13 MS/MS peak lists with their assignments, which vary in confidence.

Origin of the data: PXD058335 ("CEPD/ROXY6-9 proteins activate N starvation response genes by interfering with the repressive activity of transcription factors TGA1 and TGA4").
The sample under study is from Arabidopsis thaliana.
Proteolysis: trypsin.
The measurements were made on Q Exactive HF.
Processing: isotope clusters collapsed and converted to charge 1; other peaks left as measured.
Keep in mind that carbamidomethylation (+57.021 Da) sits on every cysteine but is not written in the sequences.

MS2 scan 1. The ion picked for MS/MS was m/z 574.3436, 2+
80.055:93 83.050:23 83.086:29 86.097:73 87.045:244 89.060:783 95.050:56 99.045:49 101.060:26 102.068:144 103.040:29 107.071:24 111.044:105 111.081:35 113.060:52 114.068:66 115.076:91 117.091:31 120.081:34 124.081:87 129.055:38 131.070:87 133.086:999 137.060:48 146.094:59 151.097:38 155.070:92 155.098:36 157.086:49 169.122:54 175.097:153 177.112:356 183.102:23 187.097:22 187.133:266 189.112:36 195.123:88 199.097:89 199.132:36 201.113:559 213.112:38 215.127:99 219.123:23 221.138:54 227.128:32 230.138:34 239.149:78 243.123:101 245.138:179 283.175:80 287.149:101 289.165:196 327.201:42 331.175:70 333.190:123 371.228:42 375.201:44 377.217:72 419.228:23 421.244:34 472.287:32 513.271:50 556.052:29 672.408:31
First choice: unidentified

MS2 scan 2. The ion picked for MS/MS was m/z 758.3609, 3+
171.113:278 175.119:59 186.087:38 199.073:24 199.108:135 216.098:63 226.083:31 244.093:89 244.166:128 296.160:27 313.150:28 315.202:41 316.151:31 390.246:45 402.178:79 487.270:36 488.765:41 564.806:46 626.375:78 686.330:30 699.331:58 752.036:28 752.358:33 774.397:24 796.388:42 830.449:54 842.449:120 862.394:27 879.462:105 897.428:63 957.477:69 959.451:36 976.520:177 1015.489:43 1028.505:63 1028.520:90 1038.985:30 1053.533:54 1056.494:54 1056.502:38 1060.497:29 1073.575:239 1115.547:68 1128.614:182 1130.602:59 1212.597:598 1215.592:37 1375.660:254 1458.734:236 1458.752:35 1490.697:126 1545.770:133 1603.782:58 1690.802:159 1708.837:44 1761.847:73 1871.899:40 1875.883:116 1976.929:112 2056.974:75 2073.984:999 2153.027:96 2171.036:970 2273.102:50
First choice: none found

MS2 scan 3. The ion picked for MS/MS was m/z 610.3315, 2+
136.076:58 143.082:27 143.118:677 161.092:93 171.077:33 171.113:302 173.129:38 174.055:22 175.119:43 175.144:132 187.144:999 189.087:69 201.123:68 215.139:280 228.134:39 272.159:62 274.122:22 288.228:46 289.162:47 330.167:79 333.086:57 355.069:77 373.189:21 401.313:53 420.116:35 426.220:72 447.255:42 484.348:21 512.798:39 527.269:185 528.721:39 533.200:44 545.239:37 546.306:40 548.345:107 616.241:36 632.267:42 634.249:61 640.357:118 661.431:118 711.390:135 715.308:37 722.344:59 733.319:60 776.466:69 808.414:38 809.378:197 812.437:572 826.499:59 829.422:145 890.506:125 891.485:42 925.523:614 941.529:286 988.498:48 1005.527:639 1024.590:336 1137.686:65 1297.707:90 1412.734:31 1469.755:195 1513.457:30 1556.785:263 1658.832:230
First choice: unknown

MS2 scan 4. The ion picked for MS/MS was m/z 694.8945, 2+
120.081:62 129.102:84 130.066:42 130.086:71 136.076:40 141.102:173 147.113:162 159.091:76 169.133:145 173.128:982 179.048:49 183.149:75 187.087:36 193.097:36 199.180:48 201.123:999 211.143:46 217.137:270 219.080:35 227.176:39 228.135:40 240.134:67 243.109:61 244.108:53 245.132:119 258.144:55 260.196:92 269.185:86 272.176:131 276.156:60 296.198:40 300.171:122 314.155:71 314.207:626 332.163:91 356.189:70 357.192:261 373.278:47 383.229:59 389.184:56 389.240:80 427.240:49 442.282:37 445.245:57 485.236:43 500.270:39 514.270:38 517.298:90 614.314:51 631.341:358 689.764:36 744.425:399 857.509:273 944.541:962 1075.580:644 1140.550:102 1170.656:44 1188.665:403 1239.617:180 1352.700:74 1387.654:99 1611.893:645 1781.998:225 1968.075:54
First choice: LSITTDLLM[+15.9949]LPR, probability 0.35
Identified fragments:
120.081 62 unknown
129.102 84 unknown
130.066 42 unknown
130.086 71 unknown
136.076 40 unknown
141.102 173 unknown
147.113 162 unknown
159.091 76 unknown
169.133 145 unknown
173.128 982 a2
179.048 49 unknown
183.149 75 unknown
187.087 36 unknown
193.097 36 unknown
199.180 48 internal LL-CO
201.123 999 b2
211.143 46 unknown
217.137 270 unknown
219.080 35 unknown
227.176 39 internal LL
228.135 40 unknown
240.134 67 unknown
243.109 61 unknown
244.108 53 unknown
245.132 119 unknown
258.144 55 unknown
260.196 92 unknown
269.185 86 unknown
272.176 131 y2
276.156 60 unknown
296.198 40 b3-H2O
300.171 122 unknown
314.155 71 unknown
314.207 626 b3
332.163 91 unknown
356.189 70 unknown
357.192 261 unknown
373.278 47 unknown
383.229 59 unknown
389.184 56 unknown
389.240 80 unknown
427.240 49 unknown
442.282 37 unknown
445.245 57 unknown
485.236 43 unknown
500.270 39 unknown
514.270 38 unknown
517.298 90 unknown
614.314 51 unknown
631.341 358 b6
689.764 36 unknown
744.425 399 b7
857.509 273 b8
944.541 962 unknown
1075.580 644 y9
1140.550 102 unknown
1170.656 44 y10-H2O
1188.665 403 y10
1239.617 180 unknown
1352.700 74 unknown
1387.654 99 unknown
1611.893 645 unknown
1781.998 225 unknown
1968.075 54 unknown

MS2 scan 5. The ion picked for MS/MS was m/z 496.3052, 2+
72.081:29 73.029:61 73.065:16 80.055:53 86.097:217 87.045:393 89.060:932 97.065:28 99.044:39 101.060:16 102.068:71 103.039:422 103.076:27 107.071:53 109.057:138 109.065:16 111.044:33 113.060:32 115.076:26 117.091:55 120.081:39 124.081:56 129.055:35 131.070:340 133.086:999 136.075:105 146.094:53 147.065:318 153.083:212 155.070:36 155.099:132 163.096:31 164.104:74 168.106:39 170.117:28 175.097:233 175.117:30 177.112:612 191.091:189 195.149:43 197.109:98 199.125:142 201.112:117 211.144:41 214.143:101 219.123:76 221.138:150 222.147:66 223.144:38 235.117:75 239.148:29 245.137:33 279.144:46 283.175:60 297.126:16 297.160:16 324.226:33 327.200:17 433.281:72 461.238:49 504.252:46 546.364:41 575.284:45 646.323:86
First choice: unidentified

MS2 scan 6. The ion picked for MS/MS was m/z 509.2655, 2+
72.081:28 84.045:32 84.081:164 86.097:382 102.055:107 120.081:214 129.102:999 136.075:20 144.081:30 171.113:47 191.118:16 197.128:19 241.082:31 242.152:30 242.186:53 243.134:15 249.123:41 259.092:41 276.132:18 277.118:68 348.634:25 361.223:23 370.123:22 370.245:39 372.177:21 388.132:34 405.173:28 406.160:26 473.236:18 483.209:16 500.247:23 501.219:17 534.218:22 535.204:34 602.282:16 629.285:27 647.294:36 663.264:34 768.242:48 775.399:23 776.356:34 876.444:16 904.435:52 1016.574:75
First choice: LEEEALWK, probability 0.60
Identified fragments:
72.081 28 unknown
84.045 32 Imm-E-H2O
84.081 164 Imm-K-NH3
86.097 382 Imm-L/I
102.055 107 Imm-E
120.081 214 unknown
129.102 999 y1-H2O
136.075 20 unknown
144.081 30 unknown
171.113 47 unknown
191.118 16 unknown
197.128 19 unknown
241.082 31 unknown
242.152 30 unknown
242.186 53 unknown
243.134 15 b2
249.123 41 unknown
259.092 41 unknown
276.132 18 unknown
277.118 68 unknown
348.634 25 unknown
361.223 23 unknown
370.123 22 unknown
370.245 39 unknown
372.177 21 b3
388.132 34 unknown
405.173 28 unknown
406.160 26 unknown
473.236 18 unknown
483.209 16 b4-H2O
500.247 23 unknown
501.219 17 b4
534.218 22 unknown
535.204 34 unknown
602.282 16 unknown
629.285 27 unknown
647.294 36 unknown
663.264 34 unknown
768.242 48 unknown
775.399 23 y6
776.356 34 unknown
876.444 16 unknown
904.435 52 y7
1016.574 75 unknown

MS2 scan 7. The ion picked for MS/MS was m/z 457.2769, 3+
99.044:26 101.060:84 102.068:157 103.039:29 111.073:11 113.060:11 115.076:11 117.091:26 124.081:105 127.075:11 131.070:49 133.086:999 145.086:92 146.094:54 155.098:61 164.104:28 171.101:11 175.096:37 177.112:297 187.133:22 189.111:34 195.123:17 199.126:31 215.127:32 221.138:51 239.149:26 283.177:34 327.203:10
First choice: unidentified

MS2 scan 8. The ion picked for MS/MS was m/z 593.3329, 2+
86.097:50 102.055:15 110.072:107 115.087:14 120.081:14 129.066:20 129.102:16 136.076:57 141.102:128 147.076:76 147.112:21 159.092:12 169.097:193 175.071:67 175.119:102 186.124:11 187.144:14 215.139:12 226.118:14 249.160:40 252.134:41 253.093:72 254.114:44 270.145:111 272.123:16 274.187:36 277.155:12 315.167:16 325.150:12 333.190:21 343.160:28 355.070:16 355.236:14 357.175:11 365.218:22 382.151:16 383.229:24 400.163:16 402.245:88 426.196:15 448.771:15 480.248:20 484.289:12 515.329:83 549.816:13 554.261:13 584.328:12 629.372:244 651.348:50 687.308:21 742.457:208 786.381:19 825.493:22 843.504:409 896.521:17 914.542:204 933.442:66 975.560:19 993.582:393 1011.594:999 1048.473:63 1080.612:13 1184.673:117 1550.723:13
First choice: no confident match

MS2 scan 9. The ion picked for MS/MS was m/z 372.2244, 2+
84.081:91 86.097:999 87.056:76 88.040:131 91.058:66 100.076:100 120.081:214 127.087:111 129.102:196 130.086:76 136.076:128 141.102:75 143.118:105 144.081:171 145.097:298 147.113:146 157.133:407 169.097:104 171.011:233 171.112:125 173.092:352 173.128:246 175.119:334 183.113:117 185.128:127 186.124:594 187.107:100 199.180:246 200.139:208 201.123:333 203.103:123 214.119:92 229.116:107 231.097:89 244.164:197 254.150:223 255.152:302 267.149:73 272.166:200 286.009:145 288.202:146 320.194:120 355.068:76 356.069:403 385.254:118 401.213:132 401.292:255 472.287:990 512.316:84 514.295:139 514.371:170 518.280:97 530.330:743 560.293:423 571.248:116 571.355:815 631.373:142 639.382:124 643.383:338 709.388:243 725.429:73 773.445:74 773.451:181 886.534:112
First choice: unidentified

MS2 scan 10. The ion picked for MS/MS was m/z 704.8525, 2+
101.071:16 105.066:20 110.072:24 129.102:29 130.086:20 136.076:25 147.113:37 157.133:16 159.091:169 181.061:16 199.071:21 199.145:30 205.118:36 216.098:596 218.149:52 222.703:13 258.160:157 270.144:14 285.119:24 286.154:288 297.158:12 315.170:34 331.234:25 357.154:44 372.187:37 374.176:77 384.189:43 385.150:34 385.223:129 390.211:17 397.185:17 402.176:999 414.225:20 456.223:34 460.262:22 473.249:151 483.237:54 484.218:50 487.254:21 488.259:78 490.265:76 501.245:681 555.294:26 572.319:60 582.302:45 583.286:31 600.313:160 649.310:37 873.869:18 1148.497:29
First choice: no confident match

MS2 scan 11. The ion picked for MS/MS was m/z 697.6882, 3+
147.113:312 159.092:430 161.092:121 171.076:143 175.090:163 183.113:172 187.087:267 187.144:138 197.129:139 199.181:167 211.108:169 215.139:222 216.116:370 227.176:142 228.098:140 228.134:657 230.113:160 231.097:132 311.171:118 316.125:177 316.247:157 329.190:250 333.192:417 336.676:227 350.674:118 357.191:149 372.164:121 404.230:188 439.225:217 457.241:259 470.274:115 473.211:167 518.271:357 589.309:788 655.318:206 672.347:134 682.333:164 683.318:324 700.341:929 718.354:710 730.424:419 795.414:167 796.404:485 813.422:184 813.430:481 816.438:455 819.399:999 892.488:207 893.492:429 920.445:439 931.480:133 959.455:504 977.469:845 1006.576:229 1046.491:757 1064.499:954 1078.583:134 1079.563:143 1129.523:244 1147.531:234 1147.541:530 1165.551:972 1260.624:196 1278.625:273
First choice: no reliable match

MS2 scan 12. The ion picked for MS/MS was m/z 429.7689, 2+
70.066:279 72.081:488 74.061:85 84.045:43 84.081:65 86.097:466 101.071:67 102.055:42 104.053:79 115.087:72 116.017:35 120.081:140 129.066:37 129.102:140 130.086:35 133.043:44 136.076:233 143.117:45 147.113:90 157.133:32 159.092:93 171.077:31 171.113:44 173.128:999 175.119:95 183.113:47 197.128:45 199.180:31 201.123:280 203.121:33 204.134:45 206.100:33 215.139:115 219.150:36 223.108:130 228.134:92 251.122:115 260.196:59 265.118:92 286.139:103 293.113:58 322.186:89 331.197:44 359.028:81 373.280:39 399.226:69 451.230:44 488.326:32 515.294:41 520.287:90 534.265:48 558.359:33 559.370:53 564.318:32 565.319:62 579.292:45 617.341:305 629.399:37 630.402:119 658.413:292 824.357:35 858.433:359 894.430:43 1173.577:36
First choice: TVGEVLLK, probability 0.45
Identified fragments:
70.066 279 unknown
72.081 488 Imm-V
74.061 85 a1
84.045 43 Imm-E-H2O
84.081 65 Imm-K-NH3
86.097 466 Imm-L/I
101.071 67 unknown
102.055 42 Imm-E
104.053 79 unknown
115.087 72 unknown
116.017 35 unknown
120.081 140 unknown
129.066 37 unknown
129.102 140 y1-H2O
130.086 35 y1-NH3
133.043 44 unknown
136.076 233 unknown
143.117 45 unknown
147.113 90 y1
157.133 32 unknown
159.092 93 unknown
171.077 31 unknown
171.113 44 unknown
173.128 999 a2
175.119 95 unknown
183.113 47 b2-H2O
197.128 45 unknown
199.180 31 unknown
201.123 280 b2
203.121 33 unknown
204.134 45 unknown
206.100 33 unknown
215.139 115 unknown
219.150 36 unknown
223.108 130 unknown
228.134 92 unknown
251.122 115 unknown
260.196 59 y2
265.118 92 unknown
286.139 103 internal VGE
293.113 58 unknown
322.186 89 unknown
331.197 44 unknown
359.028 81 unknown
373.280 39 y3
399.226 69 internal GEVL
451.230 44 unknown
488.326 32 unknown
515.294 41 unknown
520.287 90 unknown
534.265 48 unknown
558.359 33 unknown
559.370 53 unknown
564.318 32 unknown
565.319 62 unknown
579.292 45 unknown
617.341 305 unknown
629.399 37 unknown
630.402 119 unknown
658.413 292 y6
824.357 35 unknown
858.433 359 unknown
894.430 43 unknown
1173.577 36 unknown

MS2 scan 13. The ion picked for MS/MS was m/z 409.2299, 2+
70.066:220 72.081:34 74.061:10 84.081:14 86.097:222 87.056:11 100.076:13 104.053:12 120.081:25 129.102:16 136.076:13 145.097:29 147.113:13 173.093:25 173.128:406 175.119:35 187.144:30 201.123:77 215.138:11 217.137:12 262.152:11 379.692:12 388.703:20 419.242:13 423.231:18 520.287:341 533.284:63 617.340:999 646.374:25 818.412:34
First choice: SLPPTFR, probability 0.55
Identified fragments:
70.066 220 Imm-P
72.081 34 unknown
74.061 10 Imm-T
84.081 14 unknown
86.097 222 Imm-L/I
87.056 11 unknown
100.076 13 unknown
104.053 12 unknown
120.081 25 Imm-F
129.102 16 unknown
136.076 13 unknown
145.097 29 unknown
147.113 13 unknown
173.093 25 unknown
173.128 406 a2
175.119 35 y1
187.144 30 unknown
201.123 77 b2
215.138 11 unknown
217.137 12 unknown
262.152 11 unknown
379.692 12 unknown
388.703 20 unknown
419.242 13 unknown
423.231 18 y3
520.287 341 y4
533.284 63 unknown
617.340 999 y5
646.374 25 unknown
818.412 34 unknown